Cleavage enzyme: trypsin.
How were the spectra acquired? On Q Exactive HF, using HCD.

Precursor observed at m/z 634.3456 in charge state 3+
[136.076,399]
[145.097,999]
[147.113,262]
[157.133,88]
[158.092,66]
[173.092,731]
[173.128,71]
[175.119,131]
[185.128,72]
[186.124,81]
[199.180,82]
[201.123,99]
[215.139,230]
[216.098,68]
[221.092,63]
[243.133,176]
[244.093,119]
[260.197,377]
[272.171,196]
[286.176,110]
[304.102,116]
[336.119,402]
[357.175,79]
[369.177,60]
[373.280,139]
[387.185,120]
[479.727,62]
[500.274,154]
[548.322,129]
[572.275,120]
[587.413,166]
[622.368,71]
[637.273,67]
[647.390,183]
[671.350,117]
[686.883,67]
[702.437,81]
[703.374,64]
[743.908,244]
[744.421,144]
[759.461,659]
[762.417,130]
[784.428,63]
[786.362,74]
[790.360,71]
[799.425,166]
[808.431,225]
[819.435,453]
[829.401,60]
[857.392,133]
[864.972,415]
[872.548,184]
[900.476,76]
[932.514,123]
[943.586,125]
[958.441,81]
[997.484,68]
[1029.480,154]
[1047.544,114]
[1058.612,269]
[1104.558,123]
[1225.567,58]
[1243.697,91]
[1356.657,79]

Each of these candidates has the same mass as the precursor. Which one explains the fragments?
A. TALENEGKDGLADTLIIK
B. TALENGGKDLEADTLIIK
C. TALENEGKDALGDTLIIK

TALENEGKDALGDTLIIK, labeled C. b and y ions matched to peaks: 17 for A, 12 for B and 19 for C.

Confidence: very strong, 99%
Matched peaks:
m/z 147.11: y1 +K
m/z 260.20: y2 +I
m/z 373.28: y3 +I
m/z 587.41: y5 +TL
m/z 702.44: y6 +D
m/z 759.46: y7 +G
m/z 872.55: y8 +L
m/z 943.59: y9 +A
m/z 1058.61: y10 +D
m/z 622.37: y12^2+ +GK
m/z 686.88: y13^2+ +E
m/z 743.91: y14^2+ +N
m/z 808.43: y15^2+ +E
m/z 864.97: y16^2+ +L
m/z 173.09: b2 +TA
m/z 286.18: b3 +L
m/z 958.44: b9
m/z 479.73: b9^2+
m/z 1029.48: b10 +A
m/z 799.43: y15-H2O^2+
m/z 145.10: a2
m/z 157.13: int AL-CO
m/z 185.13: int AL
m/z 186.12: int GK
m/z 215.14: int TL
m/z 216.10: int EN-CO
m/z 243.13: int LE
m/z 244.09: int EN
m/z 357.18: int LEN
m/z 387.19: int LGDT